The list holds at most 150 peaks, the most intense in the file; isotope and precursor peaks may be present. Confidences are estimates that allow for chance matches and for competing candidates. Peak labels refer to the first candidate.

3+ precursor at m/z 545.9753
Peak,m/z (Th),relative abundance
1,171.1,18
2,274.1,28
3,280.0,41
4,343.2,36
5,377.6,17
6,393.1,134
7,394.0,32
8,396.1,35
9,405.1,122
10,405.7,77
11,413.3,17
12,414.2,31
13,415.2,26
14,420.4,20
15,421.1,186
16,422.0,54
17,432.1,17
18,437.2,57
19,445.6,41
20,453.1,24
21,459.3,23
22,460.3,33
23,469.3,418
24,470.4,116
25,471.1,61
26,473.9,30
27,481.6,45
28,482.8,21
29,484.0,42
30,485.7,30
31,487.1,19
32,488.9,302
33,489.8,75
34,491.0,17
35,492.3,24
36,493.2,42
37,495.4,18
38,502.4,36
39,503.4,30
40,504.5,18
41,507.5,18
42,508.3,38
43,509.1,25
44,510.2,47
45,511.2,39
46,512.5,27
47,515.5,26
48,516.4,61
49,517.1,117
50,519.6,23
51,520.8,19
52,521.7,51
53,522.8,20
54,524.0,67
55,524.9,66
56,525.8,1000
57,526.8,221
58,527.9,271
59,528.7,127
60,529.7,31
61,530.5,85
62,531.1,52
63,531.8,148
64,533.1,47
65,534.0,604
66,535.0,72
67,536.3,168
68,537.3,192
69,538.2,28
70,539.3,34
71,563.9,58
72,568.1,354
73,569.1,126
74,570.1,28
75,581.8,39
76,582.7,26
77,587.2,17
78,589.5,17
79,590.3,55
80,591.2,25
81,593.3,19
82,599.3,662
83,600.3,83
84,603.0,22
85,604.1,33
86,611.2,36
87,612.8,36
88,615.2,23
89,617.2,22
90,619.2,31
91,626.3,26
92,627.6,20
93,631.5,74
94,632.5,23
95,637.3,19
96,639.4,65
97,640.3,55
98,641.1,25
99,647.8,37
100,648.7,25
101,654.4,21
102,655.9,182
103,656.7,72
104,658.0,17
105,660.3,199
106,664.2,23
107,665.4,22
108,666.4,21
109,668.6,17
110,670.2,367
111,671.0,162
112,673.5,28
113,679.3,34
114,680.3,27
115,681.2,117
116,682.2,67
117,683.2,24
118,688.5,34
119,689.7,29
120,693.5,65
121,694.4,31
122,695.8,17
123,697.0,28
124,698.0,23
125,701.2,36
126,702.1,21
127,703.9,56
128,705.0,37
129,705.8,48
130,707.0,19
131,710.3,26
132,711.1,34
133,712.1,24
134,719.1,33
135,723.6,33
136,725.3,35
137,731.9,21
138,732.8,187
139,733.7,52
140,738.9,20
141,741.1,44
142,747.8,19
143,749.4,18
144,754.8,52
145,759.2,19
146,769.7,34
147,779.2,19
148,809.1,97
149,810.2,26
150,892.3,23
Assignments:
y7^2+ or b7-H2O^2+: 405.1
b4-H2O: 421.1
b4-H2O isotope: 422.0
y3: 437.2
y8^2+: 469.3
y9^2+: 525.8
y10^2+: 599.3
y11^2+: 655.9
Candidate: EPVLFLKPTSSYVR (confident, 99%)
Theoretical neutral mass: 1634.9032 Da | Precursor mass error: +0.5 ppm | Share of listed intensity explained: 25% | Source protein: Fumarylacetoacetase-like C-terminal domain-containing protein (KP509_16G019200, A0A8T2T0L1) | Protein positions: 38-51 | Taxon: Ceratopteris richardii | Neutral mass: 1634.904 Da | Order not shown by the fragments: E1-V3, K7-S11, Y12-R14

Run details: Sample source (organism): Ceratopteris richardii. Recorded for this sample: run type: fraction series; material: frond extract; extract: native extract, size exclusion chromatography. Proteins were cut into peptides with trypsin. The data come from Orbitrap Fusion. Fragment m/z values are accurate only to about 0.5.